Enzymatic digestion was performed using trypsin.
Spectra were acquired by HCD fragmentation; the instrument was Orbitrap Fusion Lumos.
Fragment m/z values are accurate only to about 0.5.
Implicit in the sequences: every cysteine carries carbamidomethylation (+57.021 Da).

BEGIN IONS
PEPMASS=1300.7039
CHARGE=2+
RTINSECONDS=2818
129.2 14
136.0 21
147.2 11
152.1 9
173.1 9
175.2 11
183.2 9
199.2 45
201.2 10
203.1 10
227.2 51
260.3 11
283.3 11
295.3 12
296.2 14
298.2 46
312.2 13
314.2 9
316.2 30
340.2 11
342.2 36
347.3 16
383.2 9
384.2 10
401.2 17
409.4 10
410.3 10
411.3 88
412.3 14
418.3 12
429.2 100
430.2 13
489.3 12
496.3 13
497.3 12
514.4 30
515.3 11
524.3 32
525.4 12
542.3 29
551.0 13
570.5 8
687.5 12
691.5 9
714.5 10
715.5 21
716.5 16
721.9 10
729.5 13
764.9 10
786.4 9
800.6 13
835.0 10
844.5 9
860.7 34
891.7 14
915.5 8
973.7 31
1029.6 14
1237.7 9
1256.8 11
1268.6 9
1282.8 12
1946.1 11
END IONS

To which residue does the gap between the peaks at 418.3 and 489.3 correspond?
The gap amounts to 71.0; the matching residue is alanine (A) at residue mass 71.0.

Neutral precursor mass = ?
Applying (m/z − 1.00728) × 2 yields 2599.393 Da.

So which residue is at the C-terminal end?
K, that is, lysine.

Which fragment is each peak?
147.2: y1 +K
260.3: y2 +L
347.3: y3 +S
418.3: y4 +A
489.3: y5 +A
691.5: y7 +AM
860.7: y17^2+
1946.1: y19 +PE
973.7: y19^2+
227.2: b2 +LI
342.2: b3 +D
429.2: b4 +S
542.3: b5 +I
129.2: y1-H2O
411.3: b4-H2O
524.3: b5-H2O
199.2: a2
314.2: a3
514.4: a5
401.2: a4 or y4-NH3
412.3: b4-H2O isotope
430.2: b4 isotope
525.4: b5-H2O isotope

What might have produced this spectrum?
LIDSIIPEPLGGAHRNPEAMAASLK
Probability correct: 0.99

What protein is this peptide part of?
Acetyl-coenzyme A carboxylase carboxyl transferase subunit alpha (accA, P0ABD6), residues 263 to 287.

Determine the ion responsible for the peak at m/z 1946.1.
The peak at m/z 1946.1 comes from y19, that is, the last 19 residues (PEPLGGAHRNPEAMAASLK), charge 1+.